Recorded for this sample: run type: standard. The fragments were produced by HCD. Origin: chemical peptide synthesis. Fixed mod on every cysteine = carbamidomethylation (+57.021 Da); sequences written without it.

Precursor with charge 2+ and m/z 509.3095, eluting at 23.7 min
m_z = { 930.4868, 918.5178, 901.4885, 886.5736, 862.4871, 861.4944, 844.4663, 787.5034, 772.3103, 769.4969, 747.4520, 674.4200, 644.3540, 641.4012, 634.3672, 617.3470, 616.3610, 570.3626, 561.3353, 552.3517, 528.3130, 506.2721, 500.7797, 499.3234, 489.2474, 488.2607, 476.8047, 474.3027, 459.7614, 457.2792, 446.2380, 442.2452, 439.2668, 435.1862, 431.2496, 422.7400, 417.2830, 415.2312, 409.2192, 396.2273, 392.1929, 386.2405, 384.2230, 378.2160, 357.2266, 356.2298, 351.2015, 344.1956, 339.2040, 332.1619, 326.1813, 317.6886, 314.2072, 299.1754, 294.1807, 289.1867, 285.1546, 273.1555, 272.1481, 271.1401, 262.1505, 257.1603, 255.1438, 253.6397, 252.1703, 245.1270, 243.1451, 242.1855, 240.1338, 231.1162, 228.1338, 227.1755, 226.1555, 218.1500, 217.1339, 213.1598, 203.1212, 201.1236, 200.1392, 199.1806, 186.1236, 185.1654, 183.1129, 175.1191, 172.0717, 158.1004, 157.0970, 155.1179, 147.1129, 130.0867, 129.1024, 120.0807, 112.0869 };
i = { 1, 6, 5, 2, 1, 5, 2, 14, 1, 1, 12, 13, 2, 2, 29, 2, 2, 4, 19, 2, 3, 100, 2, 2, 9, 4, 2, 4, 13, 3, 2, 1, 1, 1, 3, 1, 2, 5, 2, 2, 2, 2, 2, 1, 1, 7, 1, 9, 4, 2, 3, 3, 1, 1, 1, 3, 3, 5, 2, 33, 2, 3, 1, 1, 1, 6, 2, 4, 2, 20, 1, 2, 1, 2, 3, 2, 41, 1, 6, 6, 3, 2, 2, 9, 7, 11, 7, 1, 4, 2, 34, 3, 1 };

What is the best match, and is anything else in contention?
MVLISGKAAK (0.99)

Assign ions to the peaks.
129.10,y_1-H2O
130.09,y_1-NH3
147.11,y_1
200.14,y_2-H2O
201.12,y_2-NH3
203.12,a_2
218.15,y_2
231.12,b_2
255.14,int SGK-H2O
257.16,int GKA
273.16,int SGK
289.19,y_3
314.21,int LIS
344.20,int SGKA
386.24,int ISGK
417.28,y_4
457.28,b_4
474.30,y_5
561.34,y_6
674.42,y_7
769.50,y_8-H2O
787.50,y_8
886.57,y_9

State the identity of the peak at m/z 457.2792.
Peak at m/z 457.2792, assigned b_4: the first 4 residues (MVLI), charge 1+.